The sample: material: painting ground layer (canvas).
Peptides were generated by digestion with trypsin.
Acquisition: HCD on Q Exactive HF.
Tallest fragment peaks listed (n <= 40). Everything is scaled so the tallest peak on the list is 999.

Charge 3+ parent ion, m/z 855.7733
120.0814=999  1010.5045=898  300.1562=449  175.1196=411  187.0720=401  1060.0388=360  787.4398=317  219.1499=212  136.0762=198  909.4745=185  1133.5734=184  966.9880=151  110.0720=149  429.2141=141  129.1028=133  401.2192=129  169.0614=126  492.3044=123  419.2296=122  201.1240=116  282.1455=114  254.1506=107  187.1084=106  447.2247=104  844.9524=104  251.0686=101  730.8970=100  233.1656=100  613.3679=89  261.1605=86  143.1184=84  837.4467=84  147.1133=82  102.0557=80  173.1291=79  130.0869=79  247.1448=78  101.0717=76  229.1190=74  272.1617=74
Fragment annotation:
| m/z | ion |
|---|---|
| 102.06 | a1 |
| 120.08 | Imm-F |
| 169.06 | b2-H2O |
| 175.12 | y1 |
| 187.07 | b2 |
| 187.11 | VS internal |
| 201.12 | DL-CO internal |
| 219.15 | FV-CO internal |
| 229.12 | DL internal |
| 233.17 | LF-CO internal |
| 247.14 | FV internal |
| 261.16 | LF internal |
| 272.16 | a3 |
| 282.15 | b3-H2O |
| 300.16 | b3 |
| 419.23 | a4 |
| 429.21 | b4-H2O |
| 447.22 | b4 |
| 492.30 | y8 2+ |
| 613.37 | y5 |
| 730.90 | y12 2+ |
| 787.44 | y13 2+ |
| 844.95 | y14 2+ |
| 909.47 | y15 2+ |
| 966.99 | y16 2+ |
| 1010.50 | y17 2+ |
| 1060.04 | y18 2+ |
| 1133.57 | y19 2+ |
Proposed peptide: EGLFVSDQ(+0.98)DLFTNDITRPIVER - 99%
Formula: C113H177N29O39 | Theoretical neutral mass: 2564.2758 Da | Intensity explained: 83%